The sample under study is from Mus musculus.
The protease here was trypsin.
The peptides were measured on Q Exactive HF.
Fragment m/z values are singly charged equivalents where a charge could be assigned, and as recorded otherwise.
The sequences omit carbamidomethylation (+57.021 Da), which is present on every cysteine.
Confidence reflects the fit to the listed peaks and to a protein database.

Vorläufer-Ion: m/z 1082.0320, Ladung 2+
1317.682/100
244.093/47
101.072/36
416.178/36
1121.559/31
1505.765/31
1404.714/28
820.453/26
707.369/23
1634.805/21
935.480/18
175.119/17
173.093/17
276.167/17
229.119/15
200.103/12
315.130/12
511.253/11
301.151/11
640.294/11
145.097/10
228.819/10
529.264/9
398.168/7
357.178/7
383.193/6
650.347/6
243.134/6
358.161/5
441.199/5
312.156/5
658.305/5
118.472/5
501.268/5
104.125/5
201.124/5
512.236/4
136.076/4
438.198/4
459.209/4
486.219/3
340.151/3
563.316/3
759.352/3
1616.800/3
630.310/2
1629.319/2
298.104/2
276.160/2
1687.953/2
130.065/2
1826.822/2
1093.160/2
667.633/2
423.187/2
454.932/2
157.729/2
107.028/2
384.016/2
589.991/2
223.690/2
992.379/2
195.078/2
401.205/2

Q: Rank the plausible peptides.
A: TAQDLETSPVWDLGSSSLTR
Posterior probability: 99%

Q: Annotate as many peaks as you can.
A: [(1317.682, "y12+"), (244.093, "internal QD"), (101.072, "imm(Q)"), (416.178, "b4+"), (1121.559, "y10+"), (1505.765, "y14+"), (1404.714, "y13+"), (820.453, "y8+"), (707.369, "y7+"), (1634.805, "y15+"), (935.480, "y9+"), (175.119, "y1+"), (173.093, "b2+"), (276.167, "y2+"), (229.119, "internal DL"), (200.103, "internal AQ"), (315.130, "internal AQD"), (511.253, "b5-H2O+"), (301.151, "b3+"), (640.294, "b6-H2O+"), (145.097, "a2+"), (529.264, "b5+"), (398.168, "b4-H2O+"), (357.178, "internal QDL"), (650.347, "y6+"), (243.134, "internal LE"), (358.161, "internal DLE"), (658.305, "b6+"), (501.268, "a5+"), (201.124, "internal SL"), (512.236, "b5-NH3+"), (459.209, "internal DLET"), (486.219, "internal QDLE"), (340.151, "internal DLE-H2O"), (563.316, "y5+"), (759.352, "b7+"), (1616.800, "y15-H2O+"), (630.310, "a6+")]

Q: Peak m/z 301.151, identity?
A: m/z 301.151 is labelled b3+, which refers to the first 3 residues (TAQ), charge 1+.

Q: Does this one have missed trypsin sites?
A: No.

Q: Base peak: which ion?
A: At m/z 1317.682 the ion is y12+, which denotes the last 12 residues (PVWDLGSSSLTR), charge 1+.